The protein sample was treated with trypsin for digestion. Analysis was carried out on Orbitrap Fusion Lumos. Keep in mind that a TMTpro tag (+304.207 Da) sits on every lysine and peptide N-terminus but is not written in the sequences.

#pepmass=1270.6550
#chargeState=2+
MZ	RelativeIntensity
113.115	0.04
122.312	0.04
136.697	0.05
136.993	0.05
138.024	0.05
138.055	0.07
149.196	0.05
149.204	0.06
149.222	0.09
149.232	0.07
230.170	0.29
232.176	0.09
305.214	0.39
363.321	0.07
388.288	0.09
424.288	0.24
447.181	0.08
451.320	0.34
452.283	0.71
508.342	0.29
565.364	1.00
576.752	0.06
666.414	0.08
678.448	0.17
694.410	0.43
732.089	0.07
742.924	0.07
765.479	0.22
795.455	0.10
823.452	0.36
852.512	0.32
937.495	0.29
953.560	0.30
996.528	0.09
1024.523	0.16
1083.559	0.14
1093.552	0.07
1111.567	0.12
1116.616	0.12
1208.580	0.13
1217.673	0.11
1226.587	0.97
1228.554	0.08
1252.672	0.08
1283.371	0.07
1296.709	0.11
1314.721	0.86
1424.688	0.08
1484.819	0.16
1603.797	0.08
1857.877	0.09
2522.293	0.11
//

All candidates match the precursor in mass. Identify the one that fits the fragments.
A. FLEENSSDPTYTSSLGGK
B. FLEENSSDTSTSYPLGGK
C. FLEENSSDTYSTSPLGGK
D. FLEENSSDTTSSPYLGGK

Answer: A, FLEENSSDPTYTSSLGGK.

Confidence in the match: near certain
Ions assigned: 451.320 y(1) +K; 508.342 y(2) +G; 678.448 y(4) +LG; 765.479 y(5) +S; 852.512 y(6) +S; 953.560 y(7) +T; 1116.616 y(8) +Y; 1217.673 y(9) +T; 1314.721 y(10) +P; 452.283 b(1) +F; 565.364 b(2) +L; 694.410 b(3) +E; 823.452 b(4) +E; 937.495 b(5) +N; 1024.523 b(6) +S; 1111.567 b(7) +S; 1226.587 b(8) +D; 1424.688 b(10) +PT; 1296.709 y(10)-H2O; 1093.552 b(7)-H2O; 1208.580 b(8)-H2O; 424.288 a(1); 666.414 a(3); 795.455 a(4); 996.528 a(6); 1083.559 a(7); 305.214 whole tag